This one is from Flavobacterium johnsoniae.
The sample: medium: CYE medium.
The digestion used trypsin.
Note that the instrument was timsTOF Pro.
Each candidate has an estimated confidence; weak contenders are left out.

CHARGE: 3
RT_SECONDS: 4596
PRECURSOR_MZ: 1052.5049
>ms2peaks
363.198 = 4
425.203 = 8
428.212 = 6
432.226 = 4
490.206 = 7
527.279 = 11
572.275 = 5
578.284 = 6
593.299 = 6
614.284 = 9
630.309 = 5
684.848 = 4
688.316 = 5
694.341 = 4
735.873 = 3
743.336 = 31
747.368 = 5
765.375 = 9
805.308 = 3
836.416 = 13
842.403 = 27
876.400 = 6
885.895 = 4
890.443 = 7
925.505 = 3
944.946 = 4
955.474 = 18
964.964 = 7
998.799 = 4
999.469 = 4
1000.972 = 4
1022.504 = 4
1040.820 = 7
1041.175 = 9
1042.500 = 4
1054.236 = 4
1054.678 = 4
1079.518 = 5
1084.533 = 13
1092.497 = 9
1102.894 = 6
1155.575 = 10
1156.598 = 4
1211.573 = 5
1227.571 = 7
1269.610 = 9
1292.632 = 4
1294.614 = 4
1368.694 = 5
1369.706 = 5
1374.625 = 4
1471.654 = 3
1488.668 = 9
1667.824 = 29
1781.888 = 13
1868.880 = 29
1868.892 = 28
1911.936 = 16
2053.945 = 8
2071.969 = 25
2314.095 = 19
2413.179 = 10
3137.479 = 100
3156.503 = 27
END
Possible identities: {"IGYTGTTAAYNNFNPTTVNAELVNGFDYK": 0.99}
Modifications: none
Molecular formula: C142H207N35O47
Error: +1.4 ppm
Explained intensity: 55%
Bond coverage: 17 of 28
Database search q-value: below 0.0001
From protein: TonB-dependent siderophore receptor (Fjoh_4221, A5FC34)
Neutral mass: 3154.493 Da
Assigned peaks:
425.203 → y3
572.275 → y4
743.336 → y6
842.403 → y7
955.474 → y8
1084.533 → y9
1155.575 → y10
578.284 → y10^2
1269.610 → y11
1368.694 → y12
684.848 → y12^2
1667.824 → y15
1781.888 → y16
964.964 → y17^2
593.299 → b6
694.341 → b7
765.375 → b8
836.416 → b9
999.469 → b10
1227.571 → b12
1374.625 → b13
1488.668 → b14
2071.969 → b20
2314.095 → b22
2413.179 → b23
1911.936 → y17-17
747.368 → b8-18
1471.654 → b14-17
1868.880 → b18-18
2053.945 → b20-18
428.212 → NAEL internal
490.206 → NNFN internal
1369.706 → y12 iso1